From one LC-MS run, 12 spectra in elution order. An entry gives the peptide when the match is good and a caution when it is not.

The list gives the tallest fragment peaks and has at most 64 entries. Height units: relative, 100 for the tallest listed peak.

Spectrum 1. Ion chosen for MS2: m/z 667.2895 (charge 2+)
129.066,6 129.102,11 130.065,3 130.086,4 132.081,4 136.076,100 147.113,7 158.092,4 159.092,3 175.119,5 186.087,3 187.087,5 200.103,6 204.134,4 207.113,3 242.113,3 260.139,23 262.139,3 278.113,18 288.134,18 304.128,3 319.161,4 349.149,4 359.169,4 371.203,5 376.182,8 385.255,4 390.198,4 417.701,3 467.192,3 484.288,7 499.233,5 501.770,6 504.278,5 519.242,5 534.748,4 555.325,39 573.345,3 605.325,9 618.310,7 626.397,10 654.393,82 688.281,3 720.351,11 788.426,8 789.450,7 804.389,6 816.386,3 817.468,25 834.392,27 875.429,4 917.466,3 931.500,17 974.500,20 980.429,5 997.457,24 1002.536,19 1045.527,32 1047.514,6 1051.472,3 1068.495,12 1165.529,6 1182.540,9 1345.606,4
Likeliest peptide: GDNGDAWVEAN[Deamidated]GK (prob. 0.90)
Fragment annotation: 147.11 = y1, 204.13 = y2, 319.16 = y3, 390.20 = y4, 519.24 = y5, 618.31 = y6, 804.39 = y7, 875.43 = y8, 129.10 = y1-H2O, 130.09 = y1-NH3, 159.09 = imm W

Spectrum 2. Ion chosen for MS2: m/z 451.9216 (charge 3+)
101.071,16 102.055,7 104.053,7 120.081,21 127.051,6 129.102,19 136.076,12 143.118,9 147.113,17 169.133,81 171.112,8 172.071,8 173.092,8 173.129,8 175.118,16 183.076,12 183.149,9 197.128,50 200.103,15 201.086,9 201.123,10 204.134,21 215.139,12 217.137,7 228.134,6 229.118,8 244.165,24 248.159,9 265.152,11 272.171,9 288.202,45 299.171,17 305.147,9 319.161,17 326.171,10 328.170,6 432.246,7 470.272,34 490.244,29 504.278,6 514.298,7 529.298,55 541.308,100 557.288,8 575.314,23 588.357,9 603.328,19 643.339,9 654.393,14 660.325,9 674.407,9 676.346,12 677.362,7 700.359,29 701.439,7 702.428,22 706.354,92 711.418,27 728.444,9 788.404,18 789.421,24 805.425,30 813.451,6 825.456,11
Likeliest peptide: RVVDALGNPIDGK (prob. 0.99)
Fragment annotation: 147.11 = y1, 204.13 = y2, 319.16 = y3, 432.25 = y4, 529.30 = y5, 265.15 = y5++, 643.34 = y6, 700.36 = y7, 813.45 = y8, 470.27 = b4, 541.31 = b5, 654.39 = b6, 711.42 = b7, 825.46 = b8, 129.10 = y1-H2O, 120.08 = b2-NH3++, 326.17 = internal PID

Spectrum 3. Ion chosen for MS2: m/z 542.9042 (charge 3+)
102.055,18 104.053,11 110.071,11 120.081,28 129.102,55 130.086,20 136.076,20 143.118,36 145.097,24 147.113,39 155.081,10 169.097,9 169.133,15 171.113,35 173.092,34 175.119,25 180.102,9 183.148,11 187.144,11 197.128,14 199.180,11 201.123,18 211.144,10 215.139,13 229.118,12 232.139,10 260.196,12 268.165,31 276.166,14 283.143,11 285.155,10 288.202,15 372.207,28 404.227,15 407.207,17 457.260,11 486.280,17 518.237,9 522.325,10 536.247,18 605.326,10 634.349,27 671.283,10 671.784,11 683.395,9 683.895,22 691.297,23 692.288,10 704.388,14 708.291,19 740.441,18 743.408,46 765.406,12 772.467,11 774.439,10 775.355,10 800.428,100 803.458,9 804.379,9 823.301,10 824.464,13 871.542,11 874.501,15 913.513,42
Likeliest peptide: VANPVADLDGDEMTR with an aluminium ion in place of three protons (+23.958 Da) (unlocalised) (prob. 0.90)
Fragment annotation: 175.12 = y1, 276.17 = y2, 407.21 = y3, 536.25 = y4, 708.29 = y6, 671.78 = y12++, 171.11 = b2, 285.16 = b3, 691.30 = b7, 804.38 = b8, 518.24 = y4-H2O, 143.12 = a2, 102.06 = imm E, 104.05 = imm M

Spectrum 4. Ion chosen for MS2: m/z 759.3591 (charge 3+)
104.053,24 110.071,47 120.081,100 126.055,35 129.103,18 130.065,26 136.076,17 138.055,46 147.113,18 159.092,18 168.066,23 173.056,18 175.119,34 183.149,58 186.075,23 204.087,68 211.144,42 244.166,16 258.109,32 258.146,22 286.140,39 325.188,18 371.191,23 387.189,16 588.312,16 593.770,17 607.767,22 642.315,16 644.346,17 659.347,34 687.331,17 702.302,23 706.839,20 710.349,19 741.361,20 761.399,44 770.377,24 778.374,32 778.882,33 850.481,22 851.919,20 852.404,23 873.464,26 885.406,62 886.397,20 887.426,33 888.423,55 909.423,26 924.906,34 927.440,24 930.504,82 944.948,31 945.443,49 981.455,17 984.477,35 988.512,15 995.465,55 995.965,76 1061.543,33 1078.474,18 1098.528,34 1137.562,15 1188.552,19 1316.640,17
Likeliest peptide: DGLTDAFHGYHMGITAENVAR picked at isotope +1 (prob. 0.99)
Fragment annotation: 175.12 = y1, 588.31 = y5, 659.35 = y6, 930.50 = y9, 1061.54 = y10, 778.37 = y14++, 851.92 = y15++, 887.43 = y16++, 944.95 = y17++, 995.47 = y18++, 173.06 = b2, 286.14 = b3, 387.19 = b4, 607.77 = b11++, 642.32 = y6-NH3, 702.30 = b7-H2O, 258.15 = a3, 104.05 = imm M, 110.07 = imm H, 120.08 = imm F, 136.08 = imm Y, 778.88 = y14++ M+1, 945.44 = y17++ M+1, 995.97 = y18++ M+1

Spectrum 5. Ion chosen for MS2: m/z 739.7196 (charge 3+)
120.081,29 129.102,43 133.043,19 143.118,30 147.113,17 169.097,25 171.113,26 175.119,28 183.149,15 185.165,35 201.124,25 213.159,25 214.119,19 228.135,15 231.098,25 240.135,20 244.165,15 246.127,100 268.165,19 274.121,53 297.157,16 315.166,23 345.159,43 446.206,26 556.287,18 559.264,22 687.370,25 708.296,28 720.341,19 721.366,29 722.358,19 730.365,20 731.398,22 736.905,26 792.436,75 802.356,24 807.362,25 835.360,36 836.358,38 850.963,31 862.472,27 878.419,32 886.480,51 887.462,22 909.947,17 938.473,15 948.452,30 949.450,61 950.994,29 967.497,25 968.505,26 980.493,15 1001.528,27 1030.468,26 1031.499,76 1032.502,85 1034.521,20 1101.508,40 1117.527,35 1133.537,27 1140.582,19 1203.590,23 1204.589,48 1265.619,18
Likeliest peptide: unknown

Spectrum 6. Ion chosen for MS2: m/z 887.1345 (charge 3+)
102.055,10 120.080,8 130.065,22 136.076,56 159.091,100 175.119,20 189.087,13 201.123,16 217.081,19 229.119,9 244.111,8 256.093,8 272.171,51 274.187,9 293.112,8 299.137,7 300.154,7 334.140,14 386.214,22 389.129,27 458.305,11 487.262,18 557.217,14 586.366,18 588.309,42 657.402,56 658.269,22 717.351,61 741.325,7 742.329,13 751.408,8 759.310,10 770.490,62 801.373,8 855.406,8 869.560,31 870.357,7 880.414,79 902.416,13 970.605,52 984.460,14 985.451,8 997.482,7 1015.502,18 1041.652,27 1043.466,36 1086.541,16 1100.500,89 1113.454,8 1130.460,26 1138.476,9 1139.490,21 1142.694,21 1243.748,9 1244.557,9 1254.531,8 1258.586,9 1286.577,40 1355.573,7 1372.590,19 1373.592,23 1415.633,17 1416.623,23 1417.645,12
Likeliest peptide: EVASK[Carbamidomethyl]TNDIAGDGTTTATVLAQAIVR (prob. 0.35); else EVASK[Carbamidomethyl]TNDLAGDGTTTATVLAQAIVR (prob. 0.35)
Fragment annotation for the leading candidate: 175.12 = y1, 274.19 = y2, 458.31 = y4, 586.37 = y5, 657.40 = y6, 770.49 = y7, 869.56 = y8, 970.61 = y9, 1041.65 = y10, 1142.69 = y11, 1243.75 = y12, 229.12 = b2, 300.15 = b3, 902.42 = b8, 1015.50 = b9, 1086.54 = b10, 1258.59 = b12, 997.48 = b9-H2O, 801.37 = b16-NH3++, 102.06 = a1, 201.12 = a2

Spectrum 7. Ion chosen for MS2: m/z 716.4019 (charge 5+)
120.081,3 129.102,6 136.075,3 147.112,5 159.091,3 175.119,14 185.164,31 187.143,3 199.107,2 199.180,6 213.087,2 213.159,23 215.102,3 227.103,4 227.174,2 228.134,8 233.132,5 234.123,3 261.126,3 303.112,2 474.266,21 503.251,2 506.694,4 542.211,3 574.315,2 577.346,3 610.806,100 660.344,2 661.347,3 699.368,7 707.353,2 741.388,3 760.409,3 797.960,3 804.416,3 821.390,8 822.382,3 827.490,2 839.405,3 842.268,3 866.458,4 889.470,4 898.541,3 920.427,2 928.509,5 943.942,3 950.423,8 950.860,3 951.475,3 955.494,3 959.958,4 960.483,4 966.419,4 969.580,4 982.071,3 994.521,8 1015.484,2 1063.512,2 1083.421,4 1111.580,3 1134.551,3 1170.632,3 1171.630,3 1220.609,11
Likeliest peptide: IVINMGVGEATADSKKPTVAAADLAAIAGQKPVITR picked at isotope +1 (prob. 0.85); else IVIN[Deamidated]MGVGEATADSKKPTVAAADLAAIAGQKPVITR (prob. 0.05)
Fragment annotation for the leading candidate: 175.12 = y1, 898.54 = y8, 969.58 = y9, 577.35 = y11++, 797.96 = y16++, 982.07 = y20++, 950.86 = y29+++, 213.16 = b2, 955.49 = b30+++, 1111.58 = b23-H2O++, 185.16 = a2, 303.11 = internal NMG

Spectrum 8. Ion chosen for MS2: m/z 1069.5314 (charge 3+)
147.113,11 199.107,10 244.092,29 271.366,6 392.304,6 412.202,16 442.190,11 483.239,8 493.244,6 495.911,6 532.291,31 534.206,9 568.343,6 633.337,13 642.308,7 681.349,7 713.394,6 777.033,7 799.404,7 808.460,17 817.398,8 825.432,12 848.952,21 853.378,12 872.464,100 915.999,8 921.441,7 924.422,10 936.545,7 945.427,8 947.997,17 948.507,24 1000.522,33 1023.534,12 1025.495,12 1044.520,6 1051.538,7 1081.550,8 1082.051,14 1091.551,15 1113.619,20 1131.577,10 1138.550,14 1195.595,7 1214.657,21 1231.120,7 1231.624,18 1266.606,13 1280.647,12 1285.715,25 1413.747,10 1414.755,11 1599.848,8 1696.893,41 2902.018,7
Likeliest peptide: ISTSEEVAQVGTISAN[Deamidated]GDKQVGLDIAEAM[Oxidation]QK (prob. 0.75)
Fragment annotation: 147.11 = y1, 493.24 = y4, 921.44 = y8, 1091.55 = y10, 1082.05 = y21++, 1131.58 = y22++, 1195.60 = y23++, 1231.12 = y24++, 1280.65 = y25++, 817.40 = b8, 1044.52 = b10, 1231.62 = y24++ M+1

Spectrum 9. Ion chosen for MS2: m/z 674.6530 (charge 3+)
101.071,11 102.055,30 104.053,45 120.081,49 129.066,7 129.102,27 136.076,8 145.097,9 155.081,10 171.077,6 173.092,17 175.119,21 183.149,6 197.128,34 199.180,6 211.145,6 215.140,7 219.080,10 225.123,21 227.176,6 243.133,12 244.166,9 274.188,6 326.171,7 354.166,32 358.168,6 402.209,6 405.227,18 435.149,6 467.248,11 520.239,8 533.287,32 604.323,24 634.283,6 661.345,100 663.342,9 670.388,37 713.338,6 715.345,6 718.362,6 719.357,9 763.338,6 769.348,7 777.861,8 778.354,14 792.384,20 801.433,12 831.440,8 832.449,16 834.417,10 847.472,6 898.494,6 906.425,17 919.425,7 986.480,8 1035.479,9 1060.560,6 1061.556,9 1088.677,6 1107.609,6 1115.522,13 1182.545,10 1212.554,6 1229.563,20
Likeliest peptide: unassigned

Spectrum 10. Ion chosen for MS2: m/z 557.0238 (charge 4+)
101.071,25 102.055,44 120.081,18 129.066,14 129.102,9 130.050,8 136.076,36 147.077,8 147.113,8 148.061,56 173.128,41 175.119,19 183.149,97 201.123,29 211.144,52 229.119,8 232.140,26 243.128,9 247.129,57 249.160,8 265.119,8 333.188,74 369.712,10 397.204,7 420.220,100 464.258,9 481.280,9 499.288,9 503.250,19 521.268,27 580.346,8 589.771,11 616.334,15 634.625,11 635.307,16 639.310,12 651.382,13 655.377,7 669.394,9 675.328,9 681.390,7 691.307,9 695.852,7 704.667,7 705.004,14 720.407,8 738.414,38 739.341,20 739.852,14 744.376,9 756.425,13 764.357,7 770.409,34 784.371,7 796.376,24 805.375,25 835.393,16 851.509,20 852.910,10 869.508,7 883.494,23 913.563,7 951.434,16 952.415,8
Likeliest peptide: IPIYEPGLEQLVAENTSTGR with a calcium ion in place of two protons (+37.947 Da) (unlocalised) (prob. 0.90)
Fragment annotation: 175.12 = y1, 232.14 = y2, 333.19 = y3, 420.22 = y4, 521.27 = y5, 635.31 = y6, 764.36 = y7, 835.39 = y8, 805.38 = y15++, 951.43 = y17++, 211.14 = b2, 616.33 = b5, 770.41 = b7, 883.49 = b8, 796.38 = y15-H2O++, 183.15 = a2, 503.25 = internal PIYE, 101.07 = imm Q, 102.06 = imm E, 136.08 = imm Y

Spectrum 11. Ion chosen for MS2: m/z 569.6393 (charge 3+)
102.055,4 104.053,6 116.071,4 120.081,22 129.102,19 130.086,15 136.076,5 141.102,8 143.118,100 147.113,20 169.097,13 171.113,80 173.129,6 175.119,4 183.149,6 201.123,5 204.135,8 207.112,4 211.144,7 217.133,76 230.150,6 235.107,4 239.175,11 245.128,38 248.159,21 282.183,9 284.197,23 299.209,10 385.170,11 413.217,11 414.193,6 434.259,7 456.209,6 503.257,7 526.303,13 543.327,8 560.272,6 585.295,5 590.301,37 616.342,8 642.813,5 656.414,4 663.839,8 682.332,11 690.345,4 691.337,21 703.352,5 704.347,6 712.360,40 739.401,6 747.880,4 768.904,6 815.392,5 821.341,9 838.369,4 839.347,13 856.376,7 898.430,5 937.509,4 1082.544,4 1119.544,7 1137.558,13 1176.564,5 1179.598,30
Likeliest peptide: GLLPFPAINVNDSVTK plus a sodium ion in place of a proton (+21.982 Da), site not determined (prob. 0.90)
Fragment annotation: 147.11 = y1, 248.16 = y2, 434.26 = y4, 898.43 = y8, 1082.54 = y10, 1179.60 = y11, 590.30 = y11++, 663.84 = y12++, 712.36 = y13++, 768.90 = y14++, 171.11 = b2, 284.20 = b3, 129.10 = y1-H2O, 130.09 = y1-NH3, 230.15 = y2-H2O, 116.07 = y2-NH3++, 703.35 = y13-H2O++, 143.12 = a2, 141.10 = internal PA-CO, 169.10 = internal PA, 173.13 = internal VT-CO, 183.15 = internal LP-CO, 201.12 = internal VT, 211.14 = internal LP, 217.13 = internal PF-CO, 245.13 = internal PF, 282.18 = internal PAI, 413.22 = internal PFPA, 526.30 = internal PFPAI, 120.08 = imm F

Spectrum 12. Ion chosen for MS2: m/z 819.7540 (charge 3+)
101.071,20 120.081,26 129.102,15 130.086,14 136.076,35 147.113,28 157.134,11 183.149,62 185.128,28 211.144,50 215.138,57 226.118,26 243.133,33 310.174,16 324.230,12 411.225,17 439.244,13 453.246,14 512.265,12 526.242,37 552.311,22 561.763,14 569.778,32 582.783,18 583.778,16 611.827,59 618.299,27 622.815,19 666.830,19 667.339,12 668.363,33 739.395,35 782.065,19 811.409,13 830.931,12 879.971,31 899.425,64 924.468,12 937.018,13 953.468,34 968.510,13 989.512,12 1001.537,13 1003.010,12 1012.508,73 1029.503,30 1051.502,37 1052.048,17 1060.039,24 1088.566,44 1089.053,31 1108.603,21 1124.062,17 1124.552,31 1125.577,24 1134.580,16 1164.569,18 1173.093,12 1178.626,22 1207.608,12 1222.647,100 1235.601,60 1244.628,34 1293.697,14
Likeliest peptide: LPQNVNFSEIAPILC[Carbamidomethyl]AGVTTYK and a sodium ion in place of a proton (+21.982 Da), position not fixed by the fragments (prob. 0.90)
Fragment annotation: 147.11 = y1, 310.17 = y2, 411.23 = y3, 512.27 = y4, 668.36 = y6, 739.40 = y7, 899.43 = y8, 1012.51 = y9, 1125.58 = y10, 1222.65 = y11, 611.83 = y11++, 1293.70 = y12, 953.47 = y17++, 1003.01 = y18++, 1060.04 = y19++, 1124.06 = y20++, 211.14 = b2, 453.25 = b4, 552.31 = b5, 1051.50 = b9, 1164.57 = b10, 1235.60 = b11, 129.10 = y1-H2O, 130.09 = y1-NH3, 183.15 = a2, 1207.61 = a11, 157.13 = internal IA-CO, 185.13 = internal IA, 226.12 = internal PQ, 324.23 = internal PIL, 101.07 = imm Q, 120.08 = imm F, 136.08 = imm Y

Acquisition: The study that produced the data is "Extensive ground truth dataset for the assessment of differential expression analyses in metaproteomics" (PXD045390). Protein cleavage by trypsin. These are HCD spectra acquired on Orbitrap Exploris 480.